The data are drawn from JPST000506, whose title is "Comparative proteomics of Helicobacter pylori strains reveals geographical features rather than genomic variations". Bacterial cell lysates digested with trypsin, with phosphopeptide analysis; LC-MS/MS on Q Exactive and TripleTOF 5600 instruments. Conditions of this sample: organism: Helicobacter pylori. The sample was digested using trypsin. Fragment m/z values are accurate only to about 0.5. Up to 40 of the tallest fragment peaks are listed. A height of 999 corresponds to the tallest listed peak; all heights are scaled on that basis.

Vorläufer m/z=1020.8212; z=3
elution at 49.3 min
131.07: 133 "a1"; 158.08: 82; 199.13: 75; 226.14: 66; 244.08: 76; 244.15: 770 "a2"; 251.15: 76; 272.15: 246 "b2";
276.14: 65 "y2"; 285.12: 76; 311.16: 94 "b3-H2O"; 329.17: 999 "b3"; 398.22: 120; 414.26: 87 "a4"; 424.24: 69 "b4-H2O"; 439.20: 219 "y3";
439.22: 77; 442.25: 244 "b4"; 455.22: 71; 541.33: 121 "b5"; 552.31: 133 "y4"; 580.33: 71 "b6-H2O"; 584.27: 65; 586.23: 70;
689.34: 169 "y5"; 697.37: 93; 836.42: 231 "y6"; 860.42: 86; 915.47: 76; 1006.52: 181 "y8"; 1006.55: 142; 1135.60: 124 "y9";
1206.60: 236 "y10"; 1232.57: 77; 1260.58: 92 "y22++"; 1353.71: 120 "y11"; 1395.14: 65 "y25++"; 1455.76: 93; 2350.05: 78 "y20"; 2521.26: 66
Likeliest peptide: (+57.02)-TIGLVGLGDQDTYSETFAEGIFHIYEK (confidence 65%)
Measured neutral mass: 3059.442 Da